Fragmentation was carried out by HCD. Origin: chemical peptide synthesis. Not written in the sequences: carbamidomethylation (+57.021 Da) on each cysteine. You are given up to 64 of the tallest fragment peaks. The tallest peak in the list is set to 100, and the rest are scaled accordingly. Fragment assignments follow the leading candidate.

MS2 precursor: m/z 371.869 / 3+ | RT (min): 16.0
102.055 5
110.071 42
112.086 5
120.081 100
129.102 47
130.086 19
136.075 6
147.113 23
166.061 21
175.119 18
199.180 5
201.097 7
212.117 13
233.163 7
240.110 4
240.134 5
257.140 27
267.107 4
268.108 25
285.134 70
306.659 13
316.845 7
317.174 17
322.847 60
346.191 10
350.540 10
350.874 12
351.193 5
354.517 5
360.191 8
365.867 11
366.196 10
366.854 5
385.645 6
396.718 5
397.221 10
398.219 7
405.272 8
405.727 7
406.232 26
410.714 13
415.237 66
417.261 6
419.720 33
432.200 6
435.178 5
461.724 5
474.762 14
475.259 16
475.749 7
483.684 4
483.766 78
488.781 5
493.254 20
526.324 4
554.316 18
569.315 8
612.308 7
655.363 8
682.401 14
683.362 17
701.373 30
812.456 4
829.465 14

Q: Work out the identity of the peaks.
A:
  147.113 y1
  569.315 y4
  682.401 y5
  829.465 y6
  415.237 y6^2+
  483.766 y7^2+
  322.847 y7^3+
  285.134 b2
  432.200 b3
  351.193 b5^2+
  419.720 b6^2+
  129.102 y1-H2O
  130.086 y1-NH3
  406.232 y6-H2O^2+
  474.762 y7-H2O^2+
  475.259 y7-NH3^2+
  257.140 a2
  365.867 prec-H2O^3+
  366.196 prec-NH3^3+
  267.107 int(HE)
  398.219 int(HFI)
  417.261 int(FIR)
  554.316 int(HFIR)
  102.055 immonium E
  110.071 immonium H
  112.086 immonium R-NH3
  120.081 immonium F

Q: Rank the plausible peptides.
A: FHFIRHEK (very high, 99%)